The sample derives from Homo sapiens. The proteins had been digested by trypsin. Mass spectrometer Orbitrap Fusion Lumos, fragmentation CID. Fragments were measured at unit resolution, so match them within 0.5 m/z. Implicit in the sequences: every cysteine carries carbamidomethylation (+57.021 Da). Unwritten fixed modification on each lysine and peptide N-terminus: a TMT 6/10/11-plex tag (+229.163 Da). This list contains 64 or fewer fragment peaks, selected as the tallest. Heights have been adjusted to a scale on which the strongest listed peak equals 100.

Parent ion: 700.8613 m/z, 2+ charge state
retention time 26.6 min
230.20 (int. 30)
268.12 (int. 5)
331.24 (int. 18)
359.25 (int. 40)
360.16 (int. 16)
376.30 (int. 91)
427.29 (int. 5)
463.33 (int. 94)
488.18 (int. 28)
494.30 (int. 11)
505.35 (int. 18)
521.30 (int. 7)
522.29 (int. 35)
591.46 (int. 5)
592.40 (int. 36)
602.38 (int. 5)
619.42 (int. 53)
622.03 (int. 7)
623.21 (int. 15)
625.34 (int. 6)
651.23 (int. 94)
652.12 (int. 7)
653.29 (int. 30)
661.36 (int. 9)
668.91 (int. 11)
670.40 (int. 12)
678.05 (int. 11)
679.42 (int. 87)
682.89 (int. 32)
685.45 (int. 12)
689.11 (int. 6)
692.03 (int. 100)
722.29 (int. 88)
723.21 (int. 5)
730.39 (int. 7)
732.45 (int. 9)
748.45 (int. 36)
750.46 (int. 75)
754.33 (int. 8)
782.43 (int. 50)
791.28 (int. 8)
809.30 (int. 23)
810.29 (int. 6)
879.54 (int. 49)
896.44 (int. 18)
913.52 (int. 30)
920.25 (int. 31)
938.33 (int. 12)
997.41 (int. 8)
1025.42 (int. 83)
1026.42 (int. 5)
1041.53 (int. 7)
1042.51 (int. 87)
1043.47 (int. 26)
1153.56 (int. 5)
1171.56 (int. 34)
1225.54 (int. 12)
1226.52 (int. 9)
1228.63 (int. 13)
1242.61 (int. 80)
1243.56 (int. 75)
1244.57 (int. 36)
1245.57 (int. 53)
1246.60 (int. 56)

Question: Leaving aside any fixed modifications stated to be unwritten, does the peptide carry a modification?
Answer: No modifications to list.

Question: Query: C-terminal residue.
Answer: Lysine (K)

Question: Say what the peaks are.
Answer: y1 +K (376.30), y2 +E (505.35), y3 +N (619.42), y4 +E (748.45), y5 +M (879.54), y6 +Y (1042.51), b1 +E (359.25), b2 +Y (522.29), b3 +M (653.29), b4 +E (782.43), b5 +N (896.44), b6 +E (1025.42), y3-NH3 (602.38), y4-H2O (730.39), a1 (331.24), a2 (494.30), a3 (625.34), a4 (754.33), parent-H2O(2+) (692.03), b6 13C (1026.42), y6 13C (1043.47)

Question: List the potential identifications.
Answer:
* EYMENEK (prob. 99%)